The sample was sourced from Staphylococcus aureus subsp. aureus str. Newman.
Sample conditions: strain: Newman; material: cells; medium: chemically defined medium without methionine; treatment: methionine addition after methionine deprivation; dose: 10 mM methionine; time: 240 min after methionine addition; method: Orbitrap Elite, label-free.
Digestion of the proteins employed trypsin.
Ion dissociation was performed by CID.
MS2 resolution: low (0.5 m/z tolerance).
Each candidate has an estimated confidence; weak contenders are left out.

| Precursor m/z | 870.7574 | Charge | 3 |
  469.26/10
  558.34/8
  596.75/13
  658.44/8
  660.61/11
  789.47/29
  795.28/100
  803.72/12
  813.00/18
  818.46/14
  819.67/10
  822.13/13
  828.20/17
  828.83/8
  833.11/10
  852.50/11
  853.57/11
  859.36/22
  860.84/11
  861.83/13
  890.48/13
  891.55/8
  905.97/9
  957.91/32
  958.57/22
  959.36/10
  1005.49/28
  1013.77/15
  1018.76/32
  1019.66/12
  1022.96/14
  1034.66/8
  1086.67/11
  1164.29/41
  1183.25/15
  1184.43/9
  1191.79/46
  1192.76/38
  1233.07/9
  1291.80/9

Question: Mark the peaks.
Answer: 890.48 = y7, 1005.49 = y8, 1191.79 = y9, 660.61 = y10++, 957.91 = y15++, 1022.96 = y16++, 1086.67 = y17++, 795.28 = y19+++, 833.11 = y20+++, 1034.66 = b10, 1291.80 = b12, 803.72 = b14++, 860.84 = b15++, 1018.76 = b18++, 1164.29 = b20++, 1233.07 = b21++, 558.34 = y4-NH3, 1183.25 = y19-H2O++, 891.55 = y7 iso1, 1192.76 = y9 iso1

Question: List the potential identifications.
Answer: GGLPNKEPQIQEKWDAEDQYHK
Conf.: 99%

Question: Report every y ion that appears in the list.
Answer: y7, y8, y9, y10, y15, y16, y17, y19 and y20.

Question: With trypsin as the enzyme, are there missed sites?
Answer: Yes: after K6 and K13 (2 in all).

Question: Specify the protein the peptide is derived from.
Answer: Isoleucine--tRNA ligase (ileS, A6QG93), residues 18 to 39.